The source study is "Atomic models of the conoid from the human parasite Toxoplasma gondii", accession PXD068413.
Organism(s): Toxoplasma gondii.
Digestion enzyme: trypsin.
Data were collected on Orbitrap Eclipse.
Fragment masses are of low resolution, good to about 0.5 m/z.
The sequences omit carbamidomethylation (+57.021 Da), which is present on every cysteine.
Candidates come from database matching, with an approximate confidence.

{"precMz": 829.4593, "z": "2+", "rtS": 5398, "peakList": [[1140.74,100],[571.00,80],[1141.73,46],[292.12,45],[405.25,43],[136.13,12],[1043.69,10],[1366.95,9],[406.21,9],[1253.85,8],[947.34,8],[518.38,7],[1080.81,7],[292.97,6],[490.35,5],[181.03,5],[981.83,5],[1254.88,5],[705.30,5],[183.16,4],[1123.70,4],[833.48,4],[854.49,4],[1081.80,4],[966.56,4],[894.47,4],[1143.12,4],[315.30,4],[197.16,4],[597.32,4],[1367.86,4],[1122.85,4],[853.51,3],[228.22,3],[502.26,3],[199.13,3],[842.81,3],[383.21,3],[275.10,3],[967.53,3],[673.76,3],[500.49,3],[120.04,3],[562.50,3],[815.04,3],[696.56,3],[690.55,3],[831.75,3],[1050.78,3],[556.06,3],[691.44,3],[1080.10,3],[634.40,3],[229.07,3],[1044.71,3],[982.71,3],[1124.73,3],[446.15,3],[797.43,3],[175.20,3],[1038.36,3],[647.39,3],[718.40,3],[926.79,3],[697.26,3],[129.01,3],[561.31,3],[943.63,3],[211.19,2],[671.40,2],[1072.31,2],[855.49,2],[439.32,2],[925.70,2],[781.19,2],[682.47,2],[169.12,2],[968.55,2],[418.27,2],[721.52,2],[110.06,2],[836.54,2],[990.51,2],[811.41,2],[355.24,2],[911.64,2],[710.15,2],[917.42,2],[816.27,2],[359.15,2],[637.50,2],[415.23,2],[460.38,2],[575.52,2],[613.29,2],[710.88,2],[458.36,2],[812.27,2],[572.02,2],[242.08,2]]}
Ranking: {"YQLLPPLQALCVSR": "secure"}
Modifications: only the fixed ones; Theoretical neutral mass: 1656.9021 Da; Mass error: +1.1 ppm; Share of listed intensity explained: 62%; Bonds covered: 7 of 13; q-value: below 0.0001; Neutral mass: 1656.904 Da
Fragment ions: 175.20 [y1 +R], 634.40 [y5], 833.48 [y7 +QA], 1043.69 [y9 +PL], 1140.74 [y10 +P], 571.00 [y10^2], 1253.85 [y11 +L], 1366.95 [y12 +L], 292.12 [b2 +YQ], 405.25 [b3 +L], 518.38 [b4 +L], 1123.70 [y10-NH3], 275.10 [b2-NH3], 597.32 [b5-H2O], 490.35 [a4], 406.21 [b3 isotope], 1044.71 [y9 isotope], 1124.73 [y10-NH3 isotope], 1141.73 [y10 isotope], 1254.88 [y11 isotope], 1367.86 [y12 isotope]